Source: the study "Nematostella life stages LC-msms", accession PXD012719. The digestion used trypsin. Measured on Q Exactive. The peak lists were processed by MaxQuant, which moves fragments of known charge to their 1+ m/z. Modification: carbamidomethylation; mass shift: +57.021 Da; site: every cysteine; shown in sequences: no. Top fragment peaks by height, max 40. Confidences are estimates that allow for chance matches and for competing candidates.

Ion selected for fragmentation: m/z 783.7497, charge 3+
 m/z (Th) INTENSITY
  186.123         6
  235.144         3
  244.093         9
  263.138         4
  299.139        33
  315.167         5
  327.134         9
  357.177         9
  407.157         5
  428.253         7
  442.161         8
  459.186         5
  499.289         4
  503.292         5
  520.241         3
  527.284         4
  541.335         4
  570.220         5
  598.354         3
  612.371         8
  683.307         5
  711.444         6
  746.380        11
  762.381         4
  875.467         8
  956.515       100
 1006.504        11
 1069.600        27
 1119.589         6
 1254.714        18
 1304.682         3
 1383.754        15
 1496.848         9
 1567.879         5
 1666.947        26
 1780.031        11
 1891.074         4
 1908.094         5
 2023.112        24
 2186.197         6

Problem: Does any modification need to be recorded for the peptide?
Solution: No reportable modification.

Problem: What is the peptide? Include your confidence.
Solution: YYDQLVAIEGKLPINESQIR, almost certain

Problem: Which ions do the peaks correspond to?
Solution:
int(GK) 186.123
int(DQ) 244.093
a2 299.139
int(EGK) 315.167
b2 327.134
int(DQL) 357.177
int(YDQ) 407.157
int(IEGK) 428.253
b3 442.161
int(NESQ) 459.186
y4 503.292
int(YDQL) 520.241
b4 570.220
b5 683.307
y6 746.380
y8 956.515
y9 1069.600
y11 1254.714
y12 1383.754
y13 1496.848
y14 1567.879
y15 1666.947
y16 1780.031
y17-NH3 1891.074
y17 1908.094
y18 2023.112
y19 2186.197